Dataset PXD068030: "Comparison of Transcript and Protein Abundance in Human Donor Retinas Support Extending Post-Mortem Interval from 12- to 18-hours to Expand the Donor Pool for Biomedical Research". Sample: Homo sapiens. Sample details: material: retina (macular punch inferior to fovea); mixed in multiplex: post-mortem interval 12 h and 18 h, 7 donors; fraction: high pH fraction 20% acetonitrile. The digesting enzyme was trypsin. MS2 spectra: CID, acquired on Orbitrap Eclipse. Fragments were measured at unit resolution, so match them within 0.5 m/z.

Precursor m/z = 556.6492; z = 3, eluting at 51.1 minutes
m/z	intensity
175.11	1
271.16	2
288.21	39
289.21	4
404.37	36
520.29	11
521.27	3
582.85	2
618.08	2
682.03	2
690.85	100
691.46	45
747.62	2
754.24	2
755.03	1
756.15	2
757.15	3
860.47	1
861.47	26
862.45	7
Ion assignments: 175.11 y1; 288.21 y2; 690.85 b10^2+; 747.62 b11^2+
Ranked matches:
1) (tmtpro)-TDLNYIAAVDLR 85%
2) something else 15%
PTMs: a TMTpro tag on the N-terminus
Calculated mass: 1666.9215 Da
Precursor neutral mass: 1666.926 Da
Order taken from the database: T1-D10